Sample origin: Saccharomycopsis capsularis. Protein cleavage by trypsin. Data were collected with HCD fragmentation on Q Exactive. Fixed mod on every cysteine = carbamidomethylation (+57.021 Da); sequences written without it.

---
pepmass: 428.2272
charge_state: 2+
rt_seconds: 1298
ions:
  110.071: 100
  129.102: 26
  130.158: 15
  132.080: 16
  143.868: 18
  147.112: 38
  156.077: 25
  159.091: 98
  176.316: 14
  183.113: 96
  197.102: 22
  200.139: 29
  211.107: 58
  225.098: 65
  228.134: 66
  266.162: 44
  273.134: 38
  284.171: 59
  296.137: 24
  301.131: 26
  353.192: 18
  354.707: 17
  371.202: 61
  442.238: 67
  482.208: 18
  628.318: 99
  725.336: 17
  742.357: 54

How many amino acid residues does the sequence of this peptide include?
7 amino acid residues.

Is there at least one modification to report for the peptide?
No modifications to list.

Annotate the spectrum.
147.112 [y1], 284.171 [y2], 371.202 [y3], 442.238 [y4], 628.318 [y5], 742.357 [y6], 228.134 [b2], 129.102 [y1-H2O], 266.162 [y2-H2O], 353.192 [y3-H2O], 725.336 [y6-NH3], 211.107 [b2-NH3], 200.139 [a2], 197.102 [int. SH-CO], 225.098 [int. SH], 110.071 [immonium H], 159.091 [immonium W]

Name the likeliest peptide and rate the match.
LNWASHK (confident)

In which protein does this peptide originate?
Pub1 protein (DASC09_029160, A0AAV5QLM4, Saccharomycopsis crataegensis), residues 226 to 232.

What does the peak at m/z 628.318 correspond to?
Identity of m/z 628.318: y5 - the last 5 residues (WASHK), charge 1+.

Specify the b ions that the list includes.
b2.